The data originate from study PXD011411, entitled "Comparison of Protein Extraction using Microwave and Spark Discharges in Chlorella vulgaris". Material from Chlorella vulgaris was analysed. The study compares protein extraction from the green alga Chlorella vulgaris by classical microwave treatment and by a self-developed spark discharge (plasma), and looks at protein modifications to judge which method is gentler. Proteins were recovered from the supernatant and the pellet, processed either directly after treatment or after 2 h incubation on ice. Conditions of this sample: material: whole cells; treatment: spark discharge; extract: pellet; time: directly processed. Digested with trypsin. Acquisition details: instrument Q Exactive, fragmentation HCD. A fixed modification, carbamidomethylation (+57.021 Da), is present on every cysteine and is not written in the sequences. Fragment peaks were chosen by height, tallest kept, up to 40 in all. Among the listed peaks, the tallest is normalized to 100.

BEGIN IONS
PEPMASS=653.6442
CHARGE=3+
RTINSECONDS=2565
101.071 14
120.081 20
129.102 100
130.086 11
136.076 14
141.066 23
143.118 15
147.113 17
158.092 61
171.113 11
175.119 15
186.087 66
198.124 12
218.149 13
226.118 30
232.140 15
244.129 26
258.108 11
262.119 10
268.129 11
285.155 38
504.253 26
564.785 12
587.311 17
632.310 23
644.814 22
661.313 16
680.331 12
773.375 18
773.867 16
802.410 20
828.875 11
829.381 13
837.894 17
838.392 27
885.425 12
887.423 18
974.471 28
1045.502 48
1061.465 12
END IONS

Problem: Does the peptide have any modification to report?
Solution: Yes. To be listed: deamidation on N8.

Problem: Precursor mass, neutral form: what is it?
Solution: (m/z − 1.00728) × 3 = 1957.911 Da.

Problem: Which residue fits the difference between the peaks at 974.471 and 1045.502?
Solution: Measured gap 71.031 versus residue mass 71.037: a match to alanine (A).

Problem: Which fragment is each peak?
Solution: 101.071 [immonium Q]; 143.118 [internal AV-CO]; 158.092 [a2]; 171.113 [internal AV]; 175.119 [y1]; 186.087 [b2]; 244.129 [internal N(deam)K]; 258.108 [internal DAA]; 268.129 [b3-NH3]; 285.155 [b3]; 504.253 [y5]; 587.311 [y12^2]; 632.310 [y6]; 644.814 [y13^2]; 680.331 [y14^2]; 773.375 [y16^2]; 802.410 [y8]; 828.875 [y17-H2O^2]; 829.381 [y17-NH3^2]; 837.894 [y17^2]; 838.392 [y17^2 M+1]; 887.423 [y18^2]; 974.471 [y10]; 1045.502 [y11]

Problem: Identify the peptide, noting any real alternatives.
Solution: NAVEDAAN(deam)KAGDAVQSAGNR
Confidence: 98%

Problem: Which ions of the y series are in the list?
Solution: y1, y5, y6, y8, y10, y11, y12, y13, y14, y16, y17 and y18.

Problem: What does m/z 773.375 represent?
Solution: m/z 773.375 is assigned as y16^2, that is, the last 16 residues (DAANKAGDAVQSAGNR), charge 2+.

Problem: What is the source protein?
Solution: Antifreeze protein (D9Q98_007846, A0A9D4THN4), residues 193 to 212.